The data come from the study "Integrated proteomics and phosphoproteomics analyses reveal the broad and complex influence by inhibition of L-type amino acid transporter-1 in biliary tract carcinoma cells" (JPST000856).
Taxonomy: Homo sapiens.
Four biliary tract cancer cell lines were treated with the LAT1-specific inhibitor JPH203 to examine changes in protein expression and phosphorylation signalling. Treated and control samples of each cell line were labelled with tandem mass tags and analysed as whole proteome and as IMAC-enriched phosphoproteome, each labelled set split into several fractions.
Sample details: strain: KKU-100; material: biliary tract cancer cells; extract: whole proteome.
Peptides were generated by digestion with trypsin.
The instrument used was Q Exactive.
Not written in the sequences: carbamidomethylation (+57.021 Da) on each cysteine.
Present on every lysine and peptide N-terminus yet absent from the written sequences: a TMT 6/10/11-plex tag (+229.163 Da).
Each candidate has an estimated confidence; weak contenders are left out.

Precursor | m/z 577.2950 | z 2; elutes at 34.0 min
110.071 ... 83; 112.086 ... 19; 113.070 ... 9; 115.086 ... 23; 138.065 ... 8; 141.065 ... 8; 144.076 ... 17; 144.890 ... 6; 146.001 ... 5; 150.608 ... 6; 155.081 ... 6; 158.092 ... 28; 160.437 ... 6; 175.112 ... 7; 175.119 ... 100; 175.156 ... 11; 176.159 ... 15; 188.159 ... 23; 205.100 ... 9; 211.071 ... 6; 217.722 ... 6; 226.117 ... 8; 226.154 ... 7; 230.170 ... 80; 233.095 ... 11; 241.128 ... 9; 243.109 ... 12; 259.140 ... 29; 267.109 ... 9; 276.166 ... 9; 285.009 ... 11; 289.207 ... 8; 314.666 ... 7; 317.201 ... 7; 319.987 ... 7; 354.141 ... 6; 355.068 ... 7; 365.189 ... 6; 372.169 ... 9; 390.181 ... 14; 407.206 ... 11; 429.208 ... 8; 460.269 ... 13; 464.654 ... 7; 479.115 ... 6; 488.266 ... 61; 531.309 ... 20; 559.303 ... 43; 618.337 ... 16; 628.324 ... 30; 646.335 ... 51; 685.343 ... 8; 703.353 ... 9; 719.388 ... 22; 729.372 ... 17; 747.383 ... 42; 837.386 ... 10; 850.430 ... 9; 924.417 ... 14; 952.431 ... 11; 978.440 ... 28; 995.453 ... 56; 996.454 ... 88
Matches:
1. SGNASTMTR, high
PTMs: only the fixed ones; Molecular formula: C42[13C]4H81N14[15N]O17S; Protein match: Ral GTPase-activating protein subunit alpha-1 (RALGAPA1, Q6GYQ0); Organism: Homo sapiens; Precursor neutral mass: 1152.575 Da
Peak annotations: 112.086 (immonium R-NH3), 158.092 (y1-NH3), 175.119 (y1), 230.170 (intact tag), 243.109 (internal-GNA), 259.140 (y2-NH3), 276.166 (y2), 289.207 (a1), 317.201 (b1), 390.181 (y3-NH3), 407.206 (y3), 460.269 (a3), 488.266 (b3), 531.309 (a4), 559.303 (b4), 618.337 (a5), 628.324 (b5-H2O), 646.335 (b5), 719.388 (a6), 729.372 (b6-H2O), 747.383 (b6), 837.386 (y8)